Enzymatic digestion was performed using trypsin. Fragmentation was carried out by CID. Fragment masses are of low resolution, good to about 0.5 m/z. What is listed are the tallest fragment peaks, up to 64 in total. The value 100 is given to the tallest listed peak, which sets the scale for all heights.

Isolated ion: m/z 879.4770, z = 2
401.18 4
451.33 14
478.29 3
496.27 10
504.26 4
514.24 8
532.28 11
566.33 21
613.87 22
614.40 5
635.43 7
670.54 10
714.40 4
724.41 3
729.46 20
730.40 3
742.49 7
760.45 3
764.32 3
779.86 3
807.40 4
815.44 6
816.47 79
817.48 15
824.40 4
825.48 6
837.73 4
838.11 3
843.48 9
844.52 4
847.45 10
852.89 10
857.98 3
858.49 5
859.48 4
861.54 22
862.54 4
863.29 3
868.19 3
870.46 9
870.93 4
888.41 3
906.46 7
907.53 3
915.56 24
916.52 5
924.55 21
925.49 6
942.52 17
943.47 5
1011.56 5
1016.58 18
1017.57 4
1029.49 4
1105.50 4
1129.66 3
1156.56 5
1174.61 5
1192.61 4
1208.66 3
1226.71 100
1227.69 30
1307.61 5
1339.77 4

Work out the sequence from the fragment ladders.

The precursor has m/z 879.4770 and charge 2+, which gives a neutral mass of 1756.939 Da.

With water plus a proton (19.018) as the starting point, the y ladder from the C-terminus reads:
y1 451.33: +432.31 = K(+304.21)
y2 566.33: +115.00 = D
y3 729.46: +163.13 = Y
y4 816.47: +87.01 = S
y5 915.56: +99.09 = V
y6 1016.58: +101.02 = T
y7 1129.66: +113.08 = L/I
y8 1226.71: +97.05 = P
y9 1339.77: +113.06 = L/I
MH+ minus the last y ion: 418.18 = a stretch that the mass alone does not identify

b series | from N-terminus | start H+ (1.007):
b ion 532.28: +531.27 = a gap consistent with K(+304.21) + V
b ion 742.49: +210.21 = a gap consistent with L/I + P
b ion 843.48: +100.99 = T
b ion 942.52: +99.04 = V
b ion 1029.49: +86.97 = S
b ion 1192.61: +163.12 = Y
b ion 1307.61: +115.00 = D
End of the b ladder to MH+ - H2O: 432.33 = K(+304.21)

Partial sequence: <418.18>LPLTVSYDK[TMTpro]. Each L may be isoleucine.

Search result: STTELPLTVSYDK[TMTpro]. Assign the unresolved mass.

The gap of 418.18 is STTE, calculated 418.170.
Total: 1756.942 Da calculated, 1756.939 Da from the precursor.

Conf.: 99%
Fragment matches: 451.33 -> y1+ | 566.33 -> y2+ | 729.46 -> y3+ | 816.47 -> y4+ | 915.56 -> y5+ | 1016.58 -> y6+ | 1129.66 -> y7+ | 1226.71 -> y8+ | 613.87 -> y8++ | 1339.77 -> y9+ | 670.54 -> y9++ | 532.28 -> b5+ | 742.49 -> b7+ | 843.48 -> b8+ | 942.52 -> b9+ | 1029.49 -> b10+ | 1192.61 -> b11+ | 1307.61 -> b12+ | 1208.66 -> y8-H2O+ | 401.18 -> b4-H2O+ | 514.24 -> b5-H2O+ | 724.41 -> b7-H2O+ | 825.48 -> b8-H2O+ | 924.55 -> b9-H2O+ | 1011.56 -> b10-H2O+ | 1174.61 -> b11-H2O+ | 504.26 -> a5+ | 714.40 -> a7+ | 815.44 -> a8+ | 870.46 -> parent-H2O++ | 730.40 -> y3+ 13C | 817.48 -> y4+ 13C | 844.52 -> b8+ 13C | 916.52 -> y5+ 13C | 925.49 -> b9-H2O+ 13C | 943.47 -> b9+ 13C | 1017.57 -> y6+ 13C | 1227.69 -> y8+ 13C